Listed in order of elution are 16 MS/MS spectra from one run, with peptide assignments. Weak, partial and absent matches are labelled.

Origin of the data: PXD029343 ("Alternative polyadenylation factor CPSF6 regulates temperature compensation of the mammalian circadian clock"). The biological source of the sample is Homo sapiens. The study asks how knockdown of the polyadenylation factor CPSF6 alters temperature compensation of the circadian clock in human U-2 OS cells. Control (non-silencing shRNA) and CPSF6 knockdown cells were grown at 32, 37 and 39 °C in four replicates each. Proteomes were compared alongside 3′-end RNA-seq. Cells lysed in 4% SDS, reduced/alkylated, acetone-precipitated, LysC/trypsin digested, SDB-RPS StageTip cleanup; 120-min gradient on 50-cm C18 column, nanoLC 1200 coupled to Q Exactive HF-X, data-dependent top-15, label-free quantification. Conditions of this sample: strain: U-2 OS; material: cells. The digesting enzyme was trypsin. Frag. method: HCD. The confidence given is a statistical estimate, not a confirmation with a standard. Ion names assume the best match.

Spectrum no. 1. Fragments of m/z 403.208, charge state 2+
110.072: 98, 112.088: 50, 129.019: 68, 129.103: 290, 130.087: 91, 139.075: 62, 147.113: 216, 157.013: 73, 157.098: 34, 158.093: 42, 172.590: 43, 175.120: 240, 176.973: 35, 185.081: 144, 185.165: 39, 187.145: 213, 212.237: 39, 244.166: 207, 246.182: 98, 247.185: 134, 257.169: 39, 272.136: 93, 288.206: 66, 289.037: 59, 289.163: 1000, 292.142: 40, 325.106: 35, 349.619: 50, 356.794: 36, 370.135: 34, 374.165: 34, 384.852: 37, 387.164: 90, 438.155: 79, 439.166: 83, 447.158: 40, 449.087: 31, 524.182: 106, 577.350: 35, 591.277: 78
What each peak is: y1-H2O = 129.103, y1-NH3 = 130.087, y1 = 147.113, a2 = 187.145, y5 = 591.277
Best candidate: TLENSNK
Chance of being right: 0.90
Calculated monoisotopic mass: 804.3977 Da | Species: Homo sapiens

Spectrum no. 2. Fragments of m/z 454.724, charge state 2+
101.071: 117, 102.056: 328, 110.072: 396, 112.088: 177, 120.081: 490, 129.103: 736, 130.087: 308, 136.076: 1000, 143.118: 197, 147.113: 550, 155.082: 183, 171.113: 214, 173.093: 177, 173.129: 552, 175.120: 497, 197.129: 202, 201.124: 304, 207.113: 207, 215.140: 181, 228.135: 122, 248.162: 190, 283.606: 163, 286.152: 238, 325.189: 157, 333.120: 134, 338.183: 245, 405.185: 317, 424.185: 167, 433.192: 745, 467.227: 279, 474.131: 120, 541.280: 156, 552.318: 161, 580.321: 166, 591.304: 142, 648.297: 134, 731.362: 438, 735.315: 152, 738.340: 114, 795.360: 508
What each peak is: y1-H2O = 129.103, y1-NH3 = 130.087, a2 = 143.118, y1 = 147.113, b2 = 171.113, y2 = 248.162, y5 = 591.304, y7-CH4SO = 731.362, y6 = 738.340, y7 = 795.360
Best candidate: LGM(+15.99)DDLTK
Chance of being right: 0.99
Calculated monoisotopic mass: 907.4321 Da | Species: Homo sapiens

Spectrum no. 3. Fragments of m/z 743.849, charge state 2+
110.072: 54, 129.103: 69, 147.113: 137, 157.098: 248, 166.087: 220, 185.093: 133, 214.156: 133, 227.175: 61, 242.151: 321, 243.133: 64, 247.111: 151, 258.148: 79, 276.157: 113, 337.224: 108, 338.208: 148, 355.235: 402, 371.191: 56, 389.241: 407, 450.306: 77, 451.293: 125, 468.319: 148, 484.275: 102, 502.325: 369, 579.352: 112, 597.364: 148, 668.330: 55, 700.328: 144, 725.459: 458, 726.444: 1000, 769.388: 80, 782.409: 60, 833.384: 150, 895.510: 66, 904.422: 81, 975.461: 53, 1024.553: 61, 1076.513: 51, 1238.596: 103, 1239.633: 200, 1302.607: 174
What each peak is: a2 = 157.098, b2 = 185.093, y13-CH4SO 2+ = 668.330, y13 2+ = 700.328, y7-CH4SO = 769.388, y7 = 833.384, y8 = 904.422, y9 = 975.461, y10 = 1076.513, y12 = 1302.607
Best candidate: SPPETAAPVEDM(+15.99)AR
Chance of being right: 0.90
Calculated monoisotopic mass: 1485.6770 Da

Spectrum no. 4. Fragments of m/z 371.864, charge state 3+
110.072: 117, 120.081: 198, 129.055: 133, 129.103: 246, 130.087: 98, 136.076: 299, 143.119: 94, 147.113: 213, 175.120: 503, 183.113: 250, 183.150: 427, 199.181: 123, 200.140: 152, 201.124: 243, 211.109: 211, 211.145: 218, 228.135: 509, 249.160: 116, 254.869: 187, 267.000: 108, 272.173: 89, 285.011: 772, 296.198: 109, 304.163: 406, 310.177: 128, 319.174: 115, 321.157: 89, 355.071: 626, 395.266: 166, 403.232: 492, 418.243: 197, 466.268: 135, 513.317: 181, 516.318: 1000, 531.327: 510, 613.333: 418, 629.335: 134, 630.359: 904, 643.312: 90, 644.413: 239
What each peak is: immonium H = 110.072, y1 = 175.120, a2 = 199.181
Best candidate: LLGEIM(+15.99)EHR
Chance of being right: 0.45
Also possible: something else, probability 0.55

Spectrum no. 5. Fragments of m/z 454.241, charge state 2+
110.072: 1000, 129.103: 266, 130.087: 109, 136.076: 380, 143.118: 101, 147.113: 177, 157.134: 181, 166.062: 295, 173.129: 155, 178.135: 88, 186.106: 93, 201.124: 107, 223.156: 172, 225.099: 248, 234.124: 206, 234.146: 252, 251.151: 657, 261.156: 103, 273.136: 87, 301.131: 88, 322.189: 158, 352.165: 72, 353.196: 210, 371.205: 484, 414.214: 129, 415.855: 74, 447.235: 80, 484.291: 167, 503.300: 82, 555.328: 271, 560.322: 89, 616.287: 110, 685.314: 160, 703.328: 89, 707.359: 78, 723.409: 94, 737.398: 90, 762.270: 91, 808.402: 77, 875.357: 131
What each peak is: y1-H2O = 129.103, y1-NH3 = 130.087, y1 = 147.113, a2 = 173.129, b2 = 201.124, y2 = 261.156, y3 = 447.235, y4 = 560.322, y5 = 707.359, y6 = 808.402
Best candidate: VTM(+15.99)LWNK
Chance of being right: 0.90
Calculated monoisotopic mass: 906.4633 Da | Species: Homo sapiens

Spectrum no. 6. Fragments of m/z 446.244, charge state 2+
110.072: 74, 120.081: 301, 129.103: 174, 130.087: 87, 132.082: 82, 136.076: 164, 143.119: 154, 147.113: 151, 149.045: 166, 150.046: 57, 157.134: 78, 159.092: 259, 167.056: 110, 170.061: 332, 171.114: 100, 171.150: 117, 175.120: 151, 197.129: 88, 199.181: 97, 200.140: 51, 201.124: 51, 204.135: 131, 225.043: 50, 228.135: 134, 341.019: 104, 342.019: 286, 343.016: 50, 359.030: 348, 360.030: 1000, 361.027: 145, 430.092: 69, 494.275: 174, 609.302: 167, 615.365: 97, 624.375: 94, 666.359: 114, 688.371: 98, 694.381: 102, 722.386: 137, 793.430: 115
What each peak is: y1-H2O = 129.103, y1-NH3 = 130.087, y1 = 147.113, immonium W = 159.092, y2 = 204.135, y6-NH3 = 688.371
Best candidate: WQM(+15.99)LIGK
Chance of being right: 0.90
Calculated monoisotopic mass: 890.4684 Da | Species: Homo sapiens

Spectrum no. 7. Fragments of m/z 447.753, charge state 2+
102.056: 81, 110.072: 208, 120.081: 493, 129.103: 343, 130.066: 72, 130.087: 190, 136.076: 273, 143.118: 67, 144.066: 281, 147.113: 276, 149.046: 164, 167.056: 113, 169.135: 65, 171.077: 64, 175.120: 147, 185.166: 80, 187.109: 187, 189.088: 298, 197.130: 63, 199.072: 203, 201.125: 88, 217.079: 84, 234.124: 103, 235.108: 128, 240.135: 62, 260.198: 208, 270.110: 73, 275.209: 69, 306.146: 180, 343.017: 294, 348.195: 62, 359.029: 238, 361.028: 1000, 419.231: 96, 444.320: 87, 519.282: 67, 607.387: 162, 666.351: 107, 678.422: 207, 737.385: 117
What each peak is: y1-H2O = 129.103, y1-NH3 = 130.087, immonium Y = 136.076, y1 = 147.113, a2 = 189.088, b2-H2O = 199.072, y2 = 260.198, b3-H2O = 270.110, int AYA = 306.146, int YAI = 348.195, int AYAI = 419.231, y4 = 444.320, y5 = 607.387, y6 = 678.422
Best candidate: DTAYAIIK
Chance of being right: 0.99
Calculated monoisotopic mass: 893.4858 Da | Species: Homo sapiens

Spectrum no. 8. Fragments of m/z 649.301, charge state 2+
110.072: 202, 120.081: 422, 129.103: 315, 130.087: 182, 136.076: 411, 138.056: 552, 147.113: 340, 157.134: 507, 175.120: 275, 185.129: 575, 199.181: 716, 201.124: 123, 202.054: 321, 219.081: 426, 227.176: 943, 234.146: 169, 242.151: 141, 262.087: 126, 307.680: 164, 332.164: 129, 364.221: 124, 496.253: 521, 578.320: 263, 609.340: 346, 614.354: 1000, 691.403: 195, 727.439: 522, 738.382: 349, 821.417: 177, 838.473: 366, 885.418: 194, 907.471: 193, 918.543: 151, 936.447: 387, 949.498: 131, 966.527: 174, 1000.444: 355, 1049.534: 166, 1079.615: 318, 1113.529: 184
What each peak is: immonium F = 120.081, y1-H2O = 129.103, y1-NH3 = 130.087, y1 = 147.113, b2 = 262.087, y7 = 907.471
Best candidate: M(+15.99)NEGFEWQLK
Chance of being right: 0.90
Calculated monoisotopic mass: 1296.5809 Da | Species: Homo sapiens
Likely also present: LALDM(+15.99)EISAYR (2+, m/z 649.33): y1 = 175.120, b2 = 185.129, y4 = 496.253, y6 = 738.382, y7 = 885.418, y8 = 1000.444, y9 = 1113.529

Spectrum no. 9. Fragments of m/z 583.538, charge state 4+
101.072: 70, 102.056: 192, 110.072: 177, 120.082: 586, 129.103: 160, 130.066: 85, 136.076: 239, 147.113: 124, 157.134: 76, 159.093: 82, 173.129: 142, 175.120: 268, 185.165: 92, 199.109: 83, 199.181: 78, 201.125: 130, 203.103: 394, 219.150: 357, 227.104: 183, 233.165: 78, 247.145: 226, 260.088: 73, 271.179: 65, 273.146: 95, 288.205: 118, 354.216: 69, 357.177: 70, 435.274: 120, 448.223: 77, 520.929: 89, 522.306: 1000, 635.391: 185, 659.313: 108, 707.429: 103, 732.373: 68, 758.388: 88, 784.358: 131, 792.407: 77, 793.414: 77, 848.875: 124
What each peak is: immonium Q = 101.072, immonium E = 102.056, immonium H = 110.072, immonium F = 120.082, int IS-CO = 173.129, y1 = 175.120, int IS = 201.125, a2 = 219.150, b2 = 247.145, y2-NH3 = 271.179, y2 = 288.205, int LQD = 357.177, y3 = 435.274, y4 = 522.306, y5 = 635.391, b14 2+ = 784.358, b15 2+ = 848.875
Best candidate: FVLQDGAHHM(+15.99)VDSNEISFIR
Chance of being right: 0.90
Calculated monoisotopic mass: 2330.1114 Da | Species: Homo sapiens

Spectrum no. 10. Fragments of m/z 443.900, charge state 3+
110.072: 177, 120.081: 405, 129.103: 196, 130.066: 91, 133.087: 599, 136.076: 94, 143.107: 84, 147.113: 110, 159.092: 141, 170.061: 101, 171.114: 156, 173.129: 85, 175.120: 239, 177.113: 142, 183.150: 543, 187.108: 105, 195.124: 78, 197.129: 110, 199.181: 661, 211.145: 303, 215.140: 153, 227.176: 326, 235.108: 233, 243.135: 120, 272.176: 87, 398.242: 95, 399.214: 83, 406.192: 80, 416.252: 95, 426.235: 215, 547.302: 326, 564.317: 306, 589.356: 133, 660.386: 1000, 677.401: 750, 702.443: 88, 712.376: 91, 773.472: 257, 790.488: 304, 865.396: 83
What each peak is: immonium H = 110.072, immonium F = 120.081, y1 = 175.120, a2 = 235.108, y3 = 399.214, y6 = 712.376
Best candidate: DFLELAEIHSR
Chance of being right: 0.90
Calculated monoisotopic mass: 1328.6725 Da | Species: Homo sapiens

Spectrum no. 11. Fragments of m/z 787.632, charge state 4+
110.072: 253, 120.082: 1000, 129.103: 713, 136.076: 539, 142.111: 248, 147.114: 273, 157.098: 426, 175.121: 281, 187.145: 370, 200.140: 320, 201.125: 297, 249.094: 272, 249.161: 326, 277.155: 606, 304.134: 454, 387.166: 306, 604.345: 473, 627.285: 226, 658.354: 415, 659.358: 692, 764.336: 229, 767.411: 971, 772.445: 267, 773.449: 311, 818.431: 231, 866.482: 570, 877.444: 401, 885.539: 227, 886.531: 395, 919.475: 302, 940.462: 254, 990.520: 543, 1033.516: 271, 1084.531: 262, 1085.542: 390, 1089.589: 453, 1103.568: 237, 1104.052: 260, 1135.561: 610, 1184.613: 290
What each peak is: immonium H = 110.072, immonium F = 120.082, a2 = 129.103, y1 = 147.114, b2 = 157.098, b3 = 304.134, y5 = 627.285, y6 = 764.336, y16 2+ = 940.462, y18 2+ = 1033.516, y20-CH4SO 2+ = 1103.568, y20 2+ = 1135.561
Best candidate: GVM(+15.99)TTGSDIGFSVIQAHDVQNPLHFGEM(+15.99)K
Chance of being right: 0.90
Calculated monoisotopic mass: 3146.4801 Da | Species: Homo sapiens

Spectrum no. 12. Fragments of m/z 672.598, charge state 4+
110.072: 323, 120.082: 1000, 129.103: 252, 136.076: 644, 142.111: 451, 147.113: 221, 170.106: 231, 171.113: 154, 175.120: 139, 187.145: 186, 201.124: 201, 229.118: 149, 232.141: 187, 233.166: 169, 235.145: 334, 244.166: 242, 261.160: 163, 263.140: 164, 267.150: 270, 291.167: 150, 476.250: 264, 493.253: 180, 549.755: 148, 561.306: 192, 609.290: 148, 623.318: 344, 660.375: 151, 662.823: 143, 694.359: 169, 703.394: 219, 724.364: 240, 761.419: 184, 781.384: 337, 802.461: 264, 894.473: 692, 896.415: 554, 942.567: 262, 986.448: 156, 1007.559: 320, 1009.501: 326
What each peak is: immonium H = 110.072, immonium Y = 136.076, y1 = 175.120, y2 = 232.141, a2 = 235.145, b2 = 263.140, y5 = 561.306, y6 = 660.375, b12 2+ = 662.823, y7 = 761.419
Best candidate: YVAVM(+15.99)PPHIGDQPLTGAYTVTLDGR
Chance of being right: 0.90
Calculated monoisotopic mass: 2686.3425 Da | Species: Homo sapiens
Likely also present: VHLSTGELGIIDSAFGQSGK (3+, m/z 672.69): y1 = 147.113, y3 = 291.167, y5 = 476.250, y6 = 623.318, y7 = 694.359, b7 = 724.364, y8 = 781.384, b9 = 894.473, y9 = 896.415, b10 = 1007.559, y10 = 1009.501

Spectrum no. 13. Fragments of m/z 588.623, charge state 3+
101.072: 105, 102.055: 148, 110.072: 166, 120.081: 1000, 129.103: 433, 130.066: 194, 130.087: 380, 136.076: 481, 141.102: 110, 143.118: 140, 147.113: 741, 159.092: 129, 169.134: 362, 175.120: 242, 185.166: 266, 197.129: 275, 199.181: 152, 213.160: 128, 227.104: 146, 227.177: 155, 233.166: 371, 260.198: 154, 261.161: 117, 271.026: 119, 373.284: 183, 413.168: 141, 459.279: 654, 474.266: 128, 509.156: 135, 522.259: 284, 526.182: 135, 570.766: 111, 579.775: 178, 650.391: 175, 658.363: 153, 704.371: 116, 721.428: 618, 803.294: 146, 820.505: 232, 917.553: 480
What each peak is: immonium Q = 101.072, immonium E = 102.055, immonium F = 120.081, immonium W = 159.092, y1 = 175.120, a2 = 185.166, b2 = 213.160, y4 = 474.266, y6-CH4SO = 704.371
Best candidate: IVPEGEWGQFM(+15.99)DALR
Chance of being right: 0.60
Also possible: something else, probability 0.40

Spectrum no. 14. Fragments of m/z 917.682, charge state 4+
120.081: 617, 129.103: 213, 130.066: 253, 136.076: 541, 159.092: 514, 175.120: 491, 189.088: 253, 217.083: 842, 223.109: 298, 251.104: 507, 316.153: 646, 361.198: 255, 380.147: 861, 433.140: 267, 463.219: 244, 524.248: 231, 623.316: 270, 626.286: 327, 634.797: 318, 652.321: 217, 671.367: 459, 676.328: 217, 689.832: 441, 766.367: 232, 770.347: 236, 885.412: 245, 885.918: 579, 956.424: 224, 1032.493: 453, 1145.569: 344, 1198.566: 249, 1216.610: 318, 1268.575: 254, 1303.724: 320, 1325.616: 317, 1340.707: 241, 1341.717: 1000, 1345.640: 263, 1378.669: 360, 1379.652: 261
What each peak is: immonium F = 120.081, immonium Y = 136.076, immonium W = 159.092, y1 = 175.120, a2 = 189.088, b2 = 217.083, b3 = 316.153, b4 = 463.219, y4 = 524.248, y5 = 623.316, b5 = 626.286, y10 2+ = 634.797, y6 = 770.347, y7 = 956.424, y10 = 1268.575, y11 = 1325.616, b12 = 1345.640
Best candidate: SEVFYPGETVVHGPGEATAVEWGPNTWM(+15.99)VEYGR
Chance of being right: 0.90
Calculated monoisotopic mass: 3666.6725 Da | Species: Homo sapiens

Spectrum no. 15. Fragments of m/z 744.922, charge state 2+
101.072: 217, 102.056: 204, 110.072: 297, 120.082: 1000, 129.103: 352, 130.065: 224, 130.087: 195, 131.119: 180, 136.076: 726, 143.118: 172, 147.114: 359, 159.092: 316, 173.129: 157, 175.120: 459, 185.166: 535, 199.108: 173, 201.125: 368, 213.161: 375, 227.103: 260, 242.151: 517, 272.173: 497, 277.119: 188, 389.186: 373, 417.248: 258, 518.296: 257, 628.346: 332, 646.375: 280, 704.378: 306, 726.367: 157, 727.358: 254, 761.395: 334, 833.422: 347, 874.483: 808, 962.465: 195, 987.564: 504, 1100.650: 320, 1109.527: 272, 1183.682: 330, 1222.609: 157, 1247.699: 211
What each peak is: immonium Q = 101.072, immonium F = 120.082, y1 = 175.120, b2 = 242.151, y2 = 272.173, b3 = 389.186, y5 = 646.375, y6 = 761.395, y7 = 874.483, y8 = 987.564, y9 = 1100.650, y10-CH4SO = 1183.682, y10 = 1247.699
Best candidate: LQM(+15.99)LIIDNFIPR
Chance of being right: 0.99
Calculated monoisotopic mass: 1487.8170 Da | Species: Homo sapiens
Likely also present: IVASTLSNPELFEEWTGNVK (3+, m/z 745.39): y1 = 147.114, b2 = 213.161, y4 = 417.248, y5 = 518.296, y6 = 704.378, y7 = 833.422, y8 = 962.465, y9 = 1109.527, y10 = 1222.609

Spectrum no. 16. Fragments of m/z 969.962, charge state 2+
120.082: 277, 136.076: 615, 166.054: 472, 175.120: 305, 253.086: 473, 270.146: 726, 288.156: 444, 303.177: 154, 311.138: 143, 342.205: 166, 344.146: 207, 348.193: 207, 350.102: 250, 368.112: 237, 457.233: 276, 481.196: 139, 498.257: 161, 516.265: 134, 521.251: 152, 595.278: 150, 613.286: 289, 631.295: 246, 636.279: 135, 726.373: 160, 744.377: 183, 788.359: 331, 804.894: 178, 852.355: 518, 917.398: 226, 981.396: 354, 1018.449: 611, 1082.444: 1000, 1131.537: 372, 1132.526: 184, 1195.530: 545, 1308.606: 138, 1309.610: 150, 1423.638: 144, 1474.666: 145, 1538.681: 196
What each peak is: y1 = 175.120, b3-H2O = 270.146, b3 = 288.156, y2 = 303.177, int LLD = 342.205, int LDD = 344.146, int LLDD = 457.233, b5-H2O = 498.257, b5 = 516.265, y4 = 521.251, b6-H2O = 613.286, b6 = 631.295, y5 = 636.279, b7-H2O = 726.373, b7 = 744.377, y7-CH4SO = 788.359, y7 = 852.355, y8-CH4SO = 917.398, y8 = 981.396, y9-CH4SO = 1018.449, y9 = 1082.444, y10-CH4SO = 1131.537, y10 = 1195.530, y11 = 1308.606, y11 iso1 = 1309.610, y12 = 1423.638, y13-CH4SO = 1474.666, y13 = 1538.681
Best candidate: SSLLDDLLTESEDM(+15.99)AQR
Chance of being right: 0.99
Calculated monoisotopic mass: 1937.8888 Da | Species: Homo sapiens